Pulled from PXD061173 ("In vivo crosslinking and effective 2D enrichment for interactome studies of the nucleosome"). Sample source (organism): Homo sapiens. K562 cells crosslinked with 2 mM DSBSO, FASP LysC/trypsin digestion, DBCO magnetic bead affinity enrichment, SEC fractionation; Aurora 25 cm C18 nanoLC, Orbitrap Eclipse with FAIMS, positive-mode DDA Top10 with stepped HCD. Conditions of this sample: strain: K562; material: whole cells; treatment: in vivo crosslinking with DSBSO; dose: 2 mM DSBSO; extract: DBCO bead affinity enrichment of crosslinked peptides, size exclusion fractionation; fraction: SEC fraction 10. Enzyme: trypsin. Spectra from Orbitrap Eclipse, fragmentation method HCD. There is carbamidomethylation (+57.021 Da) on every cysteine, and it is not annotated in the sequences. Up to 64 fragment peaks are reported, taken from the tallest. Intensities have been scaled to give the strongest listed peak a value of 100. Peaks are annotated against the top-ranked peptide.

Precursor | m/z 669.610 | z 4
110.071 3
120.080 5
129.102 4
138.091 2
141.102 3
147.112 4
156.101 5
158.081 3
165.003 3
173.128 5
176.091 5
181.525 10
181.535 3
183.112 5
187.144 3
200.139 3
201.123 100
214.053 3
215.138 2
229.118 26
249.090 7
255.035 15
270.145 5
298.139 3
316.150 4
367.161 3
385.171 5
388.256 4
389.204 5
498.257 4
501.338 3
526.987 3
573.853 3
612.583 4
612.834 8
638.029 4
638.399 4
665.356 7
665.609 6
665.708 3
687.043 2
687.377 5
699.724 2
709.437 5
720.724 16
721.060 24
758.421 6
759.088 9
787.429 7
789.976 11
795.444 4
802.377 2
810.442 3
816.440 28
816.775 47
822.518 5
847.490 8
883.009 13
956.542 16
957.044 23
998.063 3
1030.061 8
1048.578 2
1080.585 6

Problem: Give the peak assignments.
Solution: y1 147.112; y4 388.256; y5 501.338; y6 638.399; y7 709.437; y8 822.518; y11²⁺ 573.853; y14²⁺ 789.976; y14³⁺ 526.987; y15²⁺ 847.490; y16²⁺ 883.009; y17²⁺ 956.542; y17³⁺ 638.029; y18²⁺ 1030.061; y18³⁺ 687.043; y19²⁺ 1080.585; y19³⁺ 720.724; y20³⁺ 758.421; y21³⁺ 787.429; y22³⁺ 816.440; y22⁴⁺ 612.583; b2 229.118; b3 316.150; y1-H2O 129.102; y18-CH4SO²⁺ 998.063; y19-CH4SO²⁺ 1048.578; b3-H2O 298.139; b4-H2O 385.171; b5-H2O 498.257; a2 201.123; precursor-NH3⁴⁺ 665.356; int IT-CO 187.144; int IT 215.138; int TM(ox) 249.090; int SSIT 389.204; H immonium 110.071; F immonium 120.080; y22⁴⁺ M+1 612.834; precursor-NH3⁴⁺ M+1 665.609; y18³⁺ M+1 687.377; y19³⁺ M+1 721.060; y22³⁺ M+1 816.775; y17²⁺ M+1 957.044

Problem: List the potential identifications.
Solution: DISSITM(ox)FADYRLPQVLAHLGALK
ID confidence: 99%